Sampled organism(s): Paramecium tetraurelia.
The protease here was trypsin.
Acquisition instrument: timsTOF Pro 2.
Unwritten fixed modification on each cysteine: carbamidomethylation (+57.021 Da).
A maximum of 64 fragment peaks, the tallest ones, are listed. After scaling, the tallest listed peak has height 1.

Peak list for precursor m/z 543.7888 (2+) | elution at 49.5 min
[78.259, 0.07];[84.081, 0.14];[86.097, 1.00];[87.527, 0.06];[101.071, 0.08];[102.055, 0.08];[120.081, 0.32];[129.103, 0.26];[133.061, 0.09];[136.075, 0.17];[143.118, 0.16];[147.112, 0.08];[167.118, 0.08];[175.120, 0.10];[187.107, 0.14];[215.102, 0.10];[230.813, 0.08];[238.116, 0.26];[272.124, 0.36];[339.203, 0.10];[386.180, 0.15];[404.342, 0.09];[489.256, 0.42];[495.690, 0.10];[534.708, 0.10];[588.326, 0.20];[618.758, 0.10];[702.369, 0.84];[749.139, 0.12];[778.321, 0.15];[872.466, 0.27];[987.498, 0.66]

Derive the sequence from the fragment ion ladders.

Since the precursor at m/z 543.7888 has charge 2+, its neutral mass is 1085.563 Da.

y series, C-terminal end first, starting from the mass of water plus a proton (19.018):
y1 175.120: +156.102 = R
y3 489.256: +314.136 = a gap that may be Q + W (this step gives no order)
y4 588.326: +99.070 = V
y5 702.369: +114.043 = N
y7 872.466: +170.097 = a gap that may be A + V, or G + L/I (this step gives no order)
y8 987.498: +115.032 = D
From the last y ion to the intact peptide (MH+): 99.07 = V

b series, reading in from the N-terminus, initial value a proton (1.007):
b2 215.102: +214.095 = a gap that may be D + V (this step gives no order)
b3 272.124: +57.022 = G

Joining the ladders at b 272.124 and y 702.369: 113.08 = L/I

The steps fix VDGLNV[gap 314.136]R, where a mass stands for residues that they leave open. Read L as L or I.

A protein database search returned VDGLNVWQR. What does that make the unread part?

The gap of 314.136 is WQ, calculated 314.138.
Peptide mass: 1085.562 Da (calculated).

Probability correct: 0.99
Assignments: 86.097 [Imm-L/I] | 101.071 [Imm-Q] | 175.120 [y1] | 187.107 [a2] | 215.102 [b2] | 272.124 [b3] | 489.256 [y3] | 588.326 [y4] | 702.369 [y5] | 872.466 [y7] | 987.498 [y8]